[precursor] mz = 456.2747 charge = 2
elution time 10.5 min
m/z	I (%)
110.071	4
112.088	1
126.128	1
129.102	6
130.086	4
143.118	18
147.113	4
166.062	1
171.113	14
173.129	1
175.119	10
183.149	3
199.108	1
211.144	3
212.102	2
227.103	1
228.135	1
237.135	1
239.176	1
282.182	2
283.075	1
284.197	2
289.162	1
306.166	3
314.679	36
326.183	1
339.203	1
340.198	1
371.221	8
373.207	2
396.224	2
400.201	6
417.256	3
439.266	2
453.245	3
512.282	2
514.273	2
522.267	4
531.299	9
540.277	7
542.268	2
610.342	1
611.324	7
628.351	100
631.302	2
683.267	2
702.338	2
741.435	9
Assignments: 175.12 y1 | 289.16 y2 | 417.26 y3 | 531.30 y4 | 628.35 y5 | 314.68 y5++ | 741.44 y6 | 371.22 y6++ | 171.11 b2 | 284.20 b3 | 514.27 y4-NH3 | 611.32 y5-NH3 | 306.17 y5-NH3++ | 143.12 a2 | 183.15 IP-CO internal | 211.14 IP internal | 212.10 PN internal | 340.20 PNK internal | 112.09 immonium R-NH3
Best match: GIIPNKNR (confidence 99%)
PTMs: none | Chemical formula: C39H70N14O11 | Intensity explained: 77% | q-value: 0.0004 | Protein match: Tight junction protein 1 (TJP1, Q07157) | Location: 572-579 | Protein's organism: Homo sapiens | Neutral mass: 910.535 Da | Stretches of unproven order: G1-I2

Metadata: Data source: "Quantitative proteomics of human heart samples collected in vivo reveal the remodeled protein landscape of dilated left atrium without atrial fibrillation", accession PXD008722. The sample is from Homo sapiens. Digestion of the proteins employed trypsin. The mass spectrometer used was Q Exactive, with HCD as the fragmentation method.